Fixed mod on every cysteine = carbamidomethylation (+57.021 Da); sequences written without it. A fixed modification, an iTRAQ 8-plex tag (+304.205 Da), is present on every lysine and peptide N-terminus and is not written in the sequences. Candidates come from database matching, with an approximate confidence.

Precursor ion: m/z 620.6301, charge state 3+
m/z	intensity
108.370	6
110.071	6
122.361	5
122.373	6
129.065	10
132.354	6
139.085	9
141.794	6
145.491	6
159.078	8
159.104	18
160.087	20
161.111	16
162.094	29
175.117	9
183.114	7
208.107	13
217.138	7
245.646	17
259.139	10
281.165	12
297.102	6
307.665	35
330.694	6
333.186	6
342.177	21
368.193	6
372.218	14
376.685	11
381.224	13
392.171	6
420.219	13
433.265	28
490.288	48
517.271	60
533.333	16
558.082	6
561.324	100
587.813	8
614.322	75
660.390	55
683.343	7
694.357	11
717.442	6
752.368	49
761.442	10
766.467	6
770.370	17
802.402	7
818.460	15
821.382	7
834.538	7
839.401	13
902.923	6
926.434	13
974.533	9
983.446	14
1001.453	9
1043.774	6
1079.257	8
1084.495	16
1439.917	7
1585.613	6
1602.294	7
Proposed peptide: QGAVTGSSSS[+79.9663]PPSTGR 98%
Mods: phosphorylation on S10 | Molecular formula: C65[13C]7H123N23[15N]O31P | Mass error: -2.4 ppm | Matched intensity: 55% | Bond coverage: 11 of 15
Labelled peaks: 129.065 internal GA, 159.078 internal TG, 175.117 y1, 259.139 y5++, 307.665 y6++, 333.186 y3, 342.177 y7-H3PO4++, 420.219 y4, 433.265 b1, 490.288 b2, 517.271 y5, 533.333 a3, 561.324 b3, 614.322 y6, 660.390 b4, 683.343 y7-H3PO4, 761.442 b5, 770.370 y8-H3PO4, 818.460 b6, 974.533 b8-H2O, 1001.453 y11-H3PO4

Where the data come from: The sample is from Phaeodactylum tricornutum. Experimental condition: material: cells; fraction: fraction 2. Run on LTQ Orbitrap Velos.